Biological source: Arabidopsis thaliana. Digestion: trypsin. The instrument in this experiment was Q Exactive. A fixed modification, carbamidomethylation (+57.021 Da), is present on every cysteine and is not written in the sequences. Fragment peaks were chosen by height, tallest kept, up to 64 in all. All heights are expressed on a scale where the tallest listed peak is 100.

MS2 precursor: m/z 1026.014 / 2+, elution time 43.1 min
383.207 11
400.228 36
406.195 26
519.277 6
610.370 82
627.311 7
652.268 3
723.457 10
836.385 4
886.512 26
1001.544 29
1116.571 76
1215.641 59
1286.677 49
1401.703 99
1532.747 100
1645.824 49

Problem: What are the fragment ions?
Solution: 400.228 [y3 +PQR], 610.370 [y5 +PI], 723.457 [y6 +I], 886.512 [y7 +Y], 1001.544 [y8 +D], 1116.571 [y9 +D], 1215.641 [y10 +V], 1286.677 [y11 +A], 1401.703 [y12 +D], 1532.747 [y13 +M], 1645.824 [y14 +L], 406.195 [b3 +IYE], 519.277 [b4 +L], 836.385 [b7 +MDA], 383.207 [y3-NH3]

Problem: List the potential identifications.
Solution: {"IYELMDAVDDYIPIPQR": "very high, 99%"}